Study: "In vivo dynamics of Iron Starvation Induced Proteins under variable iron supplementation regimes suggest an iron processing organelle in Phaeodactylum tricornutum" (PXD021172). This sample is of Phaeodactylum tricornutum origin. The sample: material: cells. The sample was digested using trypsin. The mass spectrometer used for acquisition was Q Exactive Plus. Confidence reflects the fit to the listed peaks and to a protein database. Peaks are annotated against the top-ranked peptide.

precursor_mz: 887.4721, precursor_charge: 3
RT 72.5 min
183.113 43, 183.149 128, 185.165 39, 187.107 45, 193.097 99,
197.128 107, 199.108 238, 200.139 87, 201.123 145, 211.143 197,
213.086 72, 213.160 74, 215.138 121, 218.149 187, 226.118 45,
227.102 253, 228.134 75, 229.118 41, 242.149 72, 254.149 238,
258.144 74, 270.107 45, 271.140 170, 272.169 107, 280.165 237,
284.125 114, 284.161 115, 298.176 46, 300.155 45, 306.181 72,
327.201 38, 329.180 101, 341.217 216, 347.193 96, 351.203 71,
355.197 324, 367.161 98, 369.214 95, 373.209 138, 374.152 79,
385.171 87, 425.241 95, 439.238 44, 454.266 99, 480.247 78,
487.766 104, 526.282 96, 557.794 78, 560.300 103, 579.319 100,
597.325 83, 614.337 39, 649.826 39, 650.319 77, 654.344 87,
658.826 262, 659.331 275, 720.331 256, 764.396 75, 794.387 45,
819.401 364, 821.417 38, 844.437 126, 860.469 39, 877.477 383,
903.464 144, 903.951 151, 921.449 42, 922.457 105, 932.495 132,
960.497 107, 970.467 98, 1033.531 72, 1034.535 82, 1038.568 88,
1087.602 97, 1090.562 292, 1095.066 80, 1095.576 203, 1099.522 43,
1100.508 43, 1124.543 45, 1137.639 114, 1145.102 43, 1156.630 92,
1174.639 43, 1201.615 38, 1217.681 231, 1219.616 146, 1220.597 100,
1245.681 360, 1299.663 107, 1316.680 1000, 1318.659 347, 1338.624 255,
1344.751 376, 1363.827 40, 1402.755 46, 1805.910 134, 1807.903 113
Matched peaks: nothing assigned
Ranked matches: not identified